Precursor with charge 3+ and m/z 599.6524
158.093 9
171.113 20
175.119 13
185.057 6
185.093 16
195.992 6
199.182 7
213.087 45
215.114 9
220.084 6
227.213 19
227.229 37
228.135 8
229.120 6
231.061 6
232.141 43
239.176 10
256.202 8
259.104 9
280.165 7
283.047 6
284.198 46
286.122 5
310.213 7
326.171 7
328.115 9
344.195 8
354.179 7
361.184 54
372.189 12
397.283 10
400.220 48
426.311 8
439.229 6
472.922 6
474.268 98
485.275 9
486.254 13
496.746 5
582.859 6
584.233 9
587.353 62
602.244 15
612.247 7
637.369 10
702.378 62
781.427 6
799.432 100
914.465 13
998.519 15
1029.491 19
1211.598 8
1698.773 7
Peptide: IGIIGGSGLDDPDILEGR
Confidence: confident, 99%
Modifications: none; Elemental formula: C77H129N21O28; Precursor mass error: +2.1 ppm; Backbone bonds with an ion: 12 of 17; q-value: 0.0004; Protein match: S-methyl-5'-thioadenosine phosphorylase (mtap, Q7ZV22); Species: Danio rerio; Measured neutral mass: 1795.935 Da
Fragment annotation: 175.119 (y1), 232.141 (y2), 361.184 (y3), 474.268 (y4), 587.353 (y5), 702.378 (y6), 799.432 (y7), 400.220 (y7++), 914.465 (y8), 1029.491 (y9), 171.113 (b2), 284.198 (b3), 397.283 (b4), 998.519 (b11), 158.093 (y1-NH3), 215.114 (y2-NH3), 781.427 (y7-H2O), 637.369 (b8-H2O), 256.202 (a3), 185.093 (internal DP-CO), 213.087 (internal DP), 228.135 (internal IGG), 229.120 (internal LD), 231.061 (internal DD), 259.104 (internal GGSG), 326.171 (internal PDI), 328.115 (internal DDP)

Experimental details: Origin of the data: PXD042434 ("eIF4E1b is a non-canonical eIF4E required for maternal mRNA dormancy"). Sample species: Danio rerio. enzyme=trypsin. Fragmentation | HCD.